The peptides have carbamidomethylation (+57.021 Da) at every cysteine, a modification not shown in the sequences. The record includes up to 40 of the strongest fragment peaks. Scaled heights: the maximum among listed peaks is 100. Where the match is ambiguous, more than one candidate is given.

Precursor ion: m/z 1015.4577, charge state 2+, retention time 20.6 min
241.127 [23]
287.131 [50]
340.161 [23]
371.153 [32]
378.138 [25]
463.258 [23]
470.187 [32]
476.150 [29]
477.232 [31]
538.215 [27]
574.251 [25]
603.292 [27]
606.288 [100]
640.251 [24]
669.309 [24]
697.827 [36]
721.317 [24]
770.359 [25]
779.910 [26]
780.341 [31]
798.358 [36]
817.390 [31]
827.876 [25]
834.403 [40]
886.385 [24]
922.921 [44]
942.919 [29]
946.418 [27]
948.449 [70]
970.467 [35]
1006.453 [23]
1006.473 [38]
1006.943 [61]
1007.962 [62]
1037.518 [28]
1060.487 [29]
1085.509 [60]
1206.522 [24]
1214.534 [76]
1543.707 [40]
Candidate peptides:
1) GQTAESLEEHNLDICADK, 0.99
Chemical formula: C82H132N24O34S
Precursor mass error: -2.5 ppm
Observed mass: 2028.901 Da
Residues whose order the peaks leave open: G1-Q2, A4-E5, L7-E8, I14-K18
Labelled peaks:
| m/z | ion |
|---|---|
| 606.288 | y_5 |
| 1214.534 | y_10 |
| 948.449 | y_8 |
| 1006.943 | precursor-NH3^2 |
| 1085.509 | y_9 |
| 287.131 | b_3 |
| 922.921 | y_16^2 |
| 1543.707 | y_13 |
| 834.403 | y_7 |
| 798.358 | b_8-H2O |
| 470.187 | b_5-NH3 |
| 817.390 | y_7-NH3 |
| 827.876 | y_14-H2O^2 |
| 574.251 | b_6 |
| 721.317 | y_6 |
| 669.309 | b_7-H2O |
| 340.161 | b_4-H2O |
| 1006.453 | precursor-H2O^2 |

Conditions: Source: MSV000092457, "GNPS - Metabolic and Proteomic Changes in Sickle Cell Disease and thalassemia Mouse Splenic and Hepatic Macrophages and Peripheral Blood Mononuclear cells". Species sampled: Mus musculus. Digest: trypsin. These spectra were measured on timsTOF Pro 2.